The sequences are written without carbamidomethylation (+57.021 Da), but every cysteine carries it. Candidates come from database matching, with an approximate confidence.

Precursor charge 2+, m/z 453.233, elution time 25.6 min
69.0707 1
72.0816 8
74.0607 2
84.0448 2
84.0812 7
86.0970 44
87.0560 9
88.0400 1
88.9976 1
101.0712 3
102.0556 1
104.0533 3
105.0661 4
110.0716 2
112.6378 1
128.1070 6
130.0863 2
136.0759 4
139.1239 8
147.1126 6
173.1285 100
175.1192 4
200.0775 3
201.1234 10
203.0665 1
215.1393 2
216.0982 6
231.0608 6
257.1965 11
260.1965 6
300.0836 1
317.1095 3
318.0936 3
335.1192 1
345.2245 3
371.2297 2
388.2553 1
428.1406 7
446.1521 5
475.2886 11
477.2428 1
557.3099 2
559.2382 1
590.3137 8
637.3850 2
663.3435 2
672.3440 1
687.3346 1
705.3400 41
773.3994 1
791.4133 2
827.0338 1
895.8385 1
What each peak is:
84.0448 → immonium Q-NH3
84.0812 → immonium K-NH3
86.0970 → immonium L/I
88.0400 → immonium D
101.0712 → immonium Q
130.0863 → y1-NH3
147.1126 → y1
173.1285 → a2
201.1234 → b2
203.0665 → int(DS)
216.0982 → int(SQ)
231.0608 → int(DD)
260.1965 → y2
300.0836 → int(DDS-H2O)
318.0936 → int(DDS)
371.2297 → y3-NH3
388.2553 → y3
446.1521 → int(DDSQ)
475.2886 → y4
590.3137 → y5
687.3346 → y6-H2O
705.3400 → y6
Shortlist: {"SIDDSQLK": 0.99}
Modified residues: none; Formula: C37H64N10O16; Theoretical neutral mass: 904.4502 Da; Cleavages seen: 6 of 7

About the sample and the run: Derived from Schistosoma mansoni. Sample conditions: material: esophageal fragment; time: adult, 45 days after mouse infection. Digested with trypsin.